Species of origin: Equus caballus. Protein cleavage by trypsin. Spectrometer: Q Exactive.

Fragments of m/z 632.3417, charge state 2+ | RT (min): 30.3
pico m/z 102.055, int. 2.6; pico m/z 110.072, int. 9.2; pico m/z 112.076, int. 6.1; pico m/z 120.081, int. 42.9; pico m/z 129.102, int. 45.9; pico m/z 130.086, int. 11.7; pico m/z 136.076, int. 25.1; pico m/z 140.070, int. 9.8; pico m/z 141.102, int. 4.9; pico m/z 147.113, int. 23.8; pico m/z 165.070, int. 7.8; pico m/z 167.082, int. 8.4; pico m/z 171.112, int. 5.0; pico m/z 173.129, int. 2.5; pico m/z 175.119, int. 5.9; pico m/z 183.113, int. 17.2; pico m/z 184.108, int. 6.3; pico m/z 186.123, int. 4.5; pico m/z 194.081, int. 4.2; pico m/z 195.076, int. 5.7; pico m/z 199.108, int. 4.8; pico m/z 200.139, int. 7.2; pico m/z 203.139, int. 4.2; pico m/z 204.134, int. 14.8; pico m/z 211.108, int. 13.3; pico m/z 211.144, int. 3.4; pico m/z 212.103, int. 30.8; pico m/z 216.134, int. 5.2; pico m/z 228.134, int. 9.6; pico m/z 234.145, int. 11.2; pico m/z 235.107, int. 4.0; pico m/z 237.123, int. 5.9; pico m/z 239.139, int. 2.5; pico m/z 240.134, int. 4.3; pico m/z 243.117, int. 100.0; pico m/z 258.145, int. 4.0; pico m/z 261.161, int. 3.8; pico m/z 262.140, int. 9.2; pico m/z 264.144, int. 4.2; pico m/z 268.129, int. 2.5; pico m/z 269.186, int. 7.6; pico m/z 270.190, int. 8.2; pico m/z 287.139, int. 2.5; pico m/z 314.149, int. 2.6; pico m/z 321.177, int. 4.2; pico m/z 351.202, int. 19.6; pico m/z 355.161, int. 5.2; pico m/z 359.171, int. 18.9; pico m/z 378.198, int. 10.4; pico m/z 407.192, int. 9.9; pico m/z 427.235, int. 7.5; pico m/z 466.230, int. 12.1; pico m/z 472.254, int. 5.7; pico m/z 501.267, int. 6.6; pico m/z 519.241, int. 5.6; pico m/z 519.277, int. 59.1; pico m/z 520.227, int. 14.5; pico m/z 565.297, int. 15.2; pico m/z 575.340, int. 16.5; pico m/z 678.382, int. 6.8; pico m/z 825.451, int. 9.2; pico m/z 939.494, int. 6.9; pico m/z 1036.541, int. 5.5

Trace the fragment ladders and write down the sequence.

The precursor appears at m/z 632.3417 with charge 2+; its neutral mass is 1262.669 Da.

y series, C-terminal residue first, counted from water plus a proton (19.018):
y1 147.113: +128.095 = K
y2 204.134: +57.021 = G
y3 351.202: +147.068 = F
y4 466.230: +115.028 = D
y5 565.297: +99.067 = V
y6 678.382: +113.085 = L/I
y7 825.451: +147.069 = F
y8 939.494: +114.043 = N
y9 1036.541: +97.047 = P
Whole peptide (MH+) minus the last y ion: 227.14 = maybe A + R, or L/I + N, or Q + V; order not shown

Result: <gap 227.14>PNFLVDFGK, incomplete where a mass is shown. I and L are not distinguished.

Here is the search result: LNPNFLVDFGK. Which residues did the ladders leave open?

The gap of 227.14 is LN, calculated 227.127.
The peptide's calculated mass is 1262.666 Da.

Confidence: 99%
Interpreted peaks: immonium F 120.081; y1-H2O 129.102; y1-NH3 130.086; y1 147.113; y2-H2O 186.123; a2 200.139; y2 204.134; b2-NH3 211.108; b2 228.134; y3 351.202; PNF internal 359.171; y4 466.230; PNFL internal 472.254; y5 565.297; y6 678.382; y7 825.451; y8 939.494; y9 1036.541